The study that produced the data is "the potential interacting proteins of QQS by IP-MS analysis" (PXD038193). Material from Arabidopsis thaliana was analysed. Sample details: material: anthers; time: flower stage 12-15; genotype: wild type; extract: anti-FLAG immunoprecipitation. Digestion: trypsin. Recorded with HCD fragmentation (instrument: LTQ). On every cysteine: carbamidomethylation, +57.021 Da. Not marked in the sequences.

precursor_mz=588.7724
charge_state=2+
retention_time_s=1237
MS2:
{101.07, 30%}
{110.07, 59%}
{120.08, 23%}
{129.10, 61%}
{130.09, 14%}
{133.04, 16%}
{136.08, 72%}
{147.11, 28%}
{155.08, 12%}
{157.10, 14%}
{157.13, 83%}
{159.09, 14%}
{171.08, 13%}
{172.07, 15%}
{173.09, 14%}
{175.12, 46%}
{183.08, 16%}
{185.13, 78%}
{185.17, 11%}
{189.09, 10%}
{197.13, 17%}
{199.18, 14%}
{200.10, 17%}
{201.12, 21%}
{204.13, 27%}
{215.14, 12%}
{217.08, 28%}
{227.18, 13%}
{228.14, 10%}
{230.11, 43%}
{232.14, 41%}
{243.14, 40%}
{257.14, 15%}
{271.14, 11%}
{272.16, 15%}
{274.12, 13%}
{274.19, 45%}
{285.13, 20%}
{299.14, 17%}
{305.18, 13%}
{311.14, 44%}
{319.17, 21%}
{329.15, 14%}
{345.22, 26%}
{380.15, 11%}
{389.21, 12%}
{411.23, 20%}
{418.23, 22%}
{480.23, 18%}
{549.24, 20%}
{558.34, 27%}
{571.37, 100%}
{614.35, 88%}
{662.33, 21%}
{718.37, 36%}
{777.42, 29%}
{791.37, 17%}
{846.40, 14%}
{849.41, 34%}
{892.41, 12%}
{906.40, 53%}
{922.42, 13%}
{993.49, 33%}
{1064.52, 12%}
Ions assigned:
m/z 175.12: y1
m/z 274.19: y2
m/z 389.21: y3
m/z 549.24: y4
m/z 662.33: y5
m/z 791.37: y6
m/z 906.40: y7
m/z 172.07: b3
m/z 271.14: b4
m/z 243.14: a4
m/z 133.04: C(cam) immonium
Match: GGGVDELCDVR
Chance of being right: 90%
Other contenders: nothing close
Chemical formula: C46H77N15O19S
Monoisotopic mass: 1175.5241 Da
Error: +5.2 ppm
Share of listed intensity explained: 17%
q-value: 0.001
Protein: 3-ketoacyl-CoA thiolase 1, peroxisomal (KAT1, Q8LF48)
Residues: 431-441
Species: Arabidopsis thaliana
Order taken from the database: none